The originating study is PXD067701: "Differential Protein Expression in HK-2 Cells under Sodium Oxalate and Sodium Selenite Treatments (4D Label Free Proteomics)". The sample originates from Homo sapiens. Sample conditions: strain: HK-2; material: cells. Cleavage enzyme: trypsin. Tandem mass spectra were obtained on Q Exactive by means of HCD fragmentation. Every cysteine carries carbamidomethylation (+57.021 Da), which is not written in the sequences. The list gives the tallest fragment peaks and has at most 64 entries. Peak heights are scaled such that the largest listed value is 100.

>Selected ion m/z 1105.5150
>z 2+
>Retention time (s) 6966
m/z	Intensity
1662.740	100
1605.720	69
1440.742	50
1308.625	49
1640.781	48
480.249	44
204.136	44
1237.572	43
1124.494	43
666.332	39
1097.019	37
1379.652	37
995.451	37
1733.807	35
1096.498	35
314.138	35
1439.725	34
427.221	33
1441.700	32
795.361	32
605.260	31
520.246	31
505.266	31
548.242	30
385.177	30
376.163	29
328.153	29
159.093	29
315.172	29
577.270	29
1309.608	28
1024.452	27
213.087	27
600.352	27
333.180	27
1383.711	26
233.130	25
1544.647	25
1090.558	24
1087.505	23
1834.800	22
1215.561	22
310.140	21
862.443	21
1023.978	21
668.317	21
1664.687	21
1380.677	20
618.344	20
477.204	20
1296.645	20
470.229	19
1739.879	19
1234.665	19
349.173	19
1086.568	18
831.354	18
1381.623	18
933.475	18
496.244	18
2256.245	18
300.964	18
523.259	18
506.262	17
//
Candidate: YPDTAGPEAALEAEEWFEGK
Conf.: high
Mods: none
Chemical formula: C100H140N22O35
Theoretical neutral mass: 2208.9851 Da
Share of listed intensity explained: 51%
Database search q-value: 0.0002
Source protein: Coronin-1C (CORO1C, Q9ULV4)
Position in protein: 362-381
Taxon: Homo sapiens
Precursor neutral mass: 2209.015 Da
Order taken from the database: P2-T4, P7-E8, A13-E14, G19-K20
Fragment matches:
y15	1662.74
y14	1605.72
y11	1308.63
y4	480.25
y2	204.14
y10	1237.57
y9	1124.49
y5	666.33
y12	1379.65
y8	995.45
y16	1733.81
p-H2O²⁺	1096.50
int(PDT)	314.14
y6	795.36
b6	605.26
a5	520.25
b5	548.24
imm W	159.09
y3-H2O	315.17
int(PD)	213.09
y3	333.18
a2	233.13
b15	1544.65
b12	1215.56
y19²⁺	1023.98
b4	477.20
b8	831.35